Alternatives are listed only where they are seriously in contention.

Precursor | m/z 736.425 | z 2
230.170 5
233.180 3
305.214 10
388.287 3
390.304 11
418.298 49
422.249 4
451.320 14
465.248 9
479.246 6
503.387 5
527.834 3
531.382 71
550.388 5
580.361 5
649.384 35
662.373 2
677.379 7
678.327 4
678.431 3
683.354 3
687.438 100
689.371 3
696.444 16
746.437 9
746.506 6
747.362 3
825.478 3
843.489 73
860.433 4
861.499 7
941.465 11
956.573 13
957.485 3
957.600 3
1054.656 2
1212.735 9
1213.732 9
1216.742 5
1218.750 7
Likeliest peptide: [TMTpro]-LLPPS[Phospho]EK[TMTpro] (almost certain, 99%)
Modified residues: a TMTpro tag on the N-terminus, phosphorylation on S5 and a TMTpro tag on K7 | Chemical formula: C52[13C]14H113N10[15N]4O20P | Calculated monoisotopic mass: 1470.8344 Da | Explained intensity: 76% | Bonds covered: 5 of 6 | Protein match: Heterogeneous nuclear ribonucleoprotein U-like protein 2 (HNRNPUL2, Q1KMD3) | Position in protein: 632-638 | Species: Homo sapiens | Observed mass: 1470.835 Da | Residues whose order the peaks leave open: none
Matched peaks: 451.320 y1; 580.361 y2; 747.362 y3; 941.465 y5; 418.298 b1; 531.382 b2; 649.384 y3-H3PO4; 746.437 y4-H3PO4; 843.489 y5-H3PO4; 422.249 y5-H3PO4²⁺; 956.573 y6-H3PO4; 390.304 a1; 503.387 a2; 687.438 prec-H3PO4²⁺; 305.214 cleaved tag

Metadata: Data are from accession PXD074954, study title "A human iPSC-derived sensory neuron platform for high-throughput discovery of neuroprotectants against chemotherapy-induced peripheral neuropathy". organism=Homo sapiens. Conditions of this sample: run type: fraction series; extract: Fe-NTA phosphopeptide enrichment; fraction: 21. Digestion enzyme: trypsin. The peptide ions were fragmented by HCD; the mass spectrometer was Orbitrap Ascend.